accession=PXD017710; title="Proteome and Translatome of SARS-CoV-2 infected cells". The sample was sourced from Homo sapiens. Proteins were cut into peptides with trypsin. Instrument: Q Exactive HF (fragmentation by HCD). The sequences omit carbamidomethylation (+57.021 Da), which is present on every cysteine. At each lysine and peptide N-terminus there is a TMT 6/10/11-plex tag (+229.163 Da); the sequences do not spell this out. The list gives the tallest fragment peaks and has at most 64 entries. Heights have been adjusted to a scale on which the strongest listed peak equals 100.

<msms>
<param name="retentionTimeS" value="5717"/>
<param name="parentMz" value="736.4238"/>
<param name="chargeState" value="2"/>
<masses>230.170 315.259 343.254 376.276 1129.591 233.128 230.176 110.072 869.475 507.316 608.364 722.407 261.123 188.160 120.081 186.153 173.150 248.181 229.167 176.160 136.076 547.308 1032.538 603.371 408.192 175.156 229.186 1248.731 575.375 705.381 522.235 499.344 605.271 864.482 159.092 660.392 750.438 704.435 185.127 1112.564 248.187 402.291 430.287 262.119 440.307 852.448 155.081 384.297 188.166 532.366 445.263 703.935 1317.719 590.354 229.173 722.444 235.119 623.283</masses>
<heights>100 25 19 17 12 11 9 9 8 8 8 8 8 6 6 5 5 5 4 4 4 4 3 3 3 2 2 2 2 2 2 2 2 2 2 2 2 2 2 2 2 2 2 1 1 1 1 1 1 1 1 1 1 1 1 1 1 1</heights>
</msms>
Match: LPYFNTMK
Est. probability: 99%
Runners-up: -
PTMs: only the fixed ones | Chemical formula: C64[13C]8H112N12[15N]2O16S | Monoisotopic mass: 1470.8311 Da | Mass error: +1.4 ppm | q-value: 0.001 | Neutral mass: 1470.833 Da | Order not shown by the fragments: none
Interpreted peaks: immonium F (120.081), immonium Y (136.076), tag ion (230.170), a1 (315.259), b1 (343.254), y1 (376.276), PYF internal (408.192), b2 (440.307), y2 (507.316), PYFN internal (522.235), a3 (575.375), y3-H2O (590.354), b3 (603.371), y3 (608.364), PYFNT internal (623.283), y4-NH3 (705.381), y4 (722.407), a4 (722.444), b4 (750.438), y5-NH3 (852.448), b5 (864.482), y5 (869.475), y6 (1032.538), y7-NH3 (1112.564), y7 (1129.591)